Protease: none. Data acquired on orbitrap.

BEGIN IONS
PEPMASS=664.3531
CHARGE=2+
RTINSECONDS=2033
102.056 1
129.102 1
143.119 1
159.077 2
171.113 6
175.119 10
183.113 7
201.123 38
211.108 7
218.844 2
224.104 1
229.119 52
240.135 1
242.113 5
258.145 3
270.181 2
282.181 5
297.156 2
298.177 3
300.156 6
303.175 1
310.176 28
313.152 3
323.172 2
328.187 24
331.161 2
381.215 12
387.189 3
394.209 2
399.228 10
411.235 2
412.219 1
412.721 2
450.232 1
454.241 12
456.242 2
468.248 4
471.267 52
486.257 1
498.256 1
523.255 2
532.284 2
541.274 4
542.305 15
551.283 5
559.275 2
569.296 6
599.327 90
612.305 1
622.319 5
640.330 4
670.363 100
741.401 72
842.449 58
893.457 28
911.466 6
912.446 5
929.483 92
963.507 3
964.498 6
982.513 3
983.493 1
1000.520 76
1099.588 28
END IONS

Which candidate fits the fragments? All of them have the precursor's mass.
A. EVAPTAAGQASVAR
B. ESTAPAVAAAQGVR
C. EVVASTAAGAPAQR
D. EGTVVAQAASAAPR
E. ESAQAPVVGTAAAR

Answer C: EVVASTAAGAPAQR. Matching b and y ions: 8 for A, 1 for B, 15 for C, 5 for D and 1 for E.

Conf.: confident, 99%
Assignments: 175.119 y1 | 303.175 y2 | 471.267 y4 | 542.305 y5 | 599.327 y6 | 670.363 y7 | 741.401 y8 | 842.449 y9 | 929.483 y10 | 1000.520 y11 | 1099.588 y12 | 229.119 b2 | 328.187 b3 | 399.228 b4 | 486.257 b5 | 454.241 y4-NH3 | 412.721 y9-H2O^2 | 911.466 y10-H2O | 912.446 y10-NH3 | 456.242 y10-H2O^2 | 982.513 y11-H2O | 983.493 y11-NH3 | 211.108 b2-H2O | 310.176 b3-H2O | 381.215 b4-H2O | 468.248 b5-H2O | 569.296 b6-H2O | 640.330 b7-H2O | 102.056 a1 | 201.123 a2 | 143.119 internal-VA-CO | 159.077 internal-AS | 171.113 internal-VA | 240.135 internal-APA | 258.145 internal-VAS | 270.181 internal-VVA | 297.156 internal-PAQ | 331.161 internal-ASTA